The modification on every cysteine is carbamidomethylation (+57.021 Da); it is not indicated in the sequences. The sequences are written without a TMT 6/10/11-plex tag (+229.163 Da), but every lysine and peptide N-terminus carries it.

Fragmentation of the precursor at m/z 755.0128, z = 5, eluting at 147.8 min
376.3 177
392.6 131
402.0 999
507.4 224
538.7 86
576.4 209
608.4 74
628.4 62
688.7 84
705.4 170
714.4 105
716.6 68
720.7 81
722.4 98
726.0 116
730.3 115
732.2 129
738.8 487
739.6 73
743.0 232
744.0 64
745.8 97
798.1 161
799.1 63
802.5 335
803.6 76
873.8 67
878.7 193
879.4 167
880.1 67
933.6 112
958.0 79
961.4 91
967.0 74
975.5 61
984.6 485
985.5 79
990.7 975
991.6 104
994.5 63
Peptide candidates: {"KQELANSSDVTLPDRPLS(+79.97)PPLTAPPTMK": "65%", "KQELANSSDVTLPDRPLSPPLT(+79.97)APPTMK": "10%", "KQELANSSDVT(+79.97)LPDRPLSPPLTAPPTMK": "5%"}
Same sequence; the site is what is uncertain.
Source protein: Rap1 GTPase-activating protein 2 (Rap1gap2, Q5SVL6); Residues: 9-36; Species: Mus musculus; Neutral mass: 3770.028 Da
Fragment assignments for the leading candidate: y(5)++ = 402.0, b(23)+++ = 990.7, y(5) = 802.5, y(2) = 507.4, y(1) = 376.3, y(4) = 705.4, y(17)+++ = 714.4, y(5) isotope = 803.6, y(3) = 608.4, b(9)++ = 716.6

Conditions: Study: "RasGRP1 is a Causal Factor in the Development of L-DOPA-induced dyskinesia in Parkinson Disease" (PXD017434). Sample organism: Mus musculus. Conditions of this sample: material: striatum; treatment: L-DOPA; extract: phosphopeptide enrichment (Fe-NTA). Protease: trypsin. MS/MS on Orbitrap Fusion, fragmentation by CID. Low-resolution MS/MS; allow 0.5 m/z on fragment masses.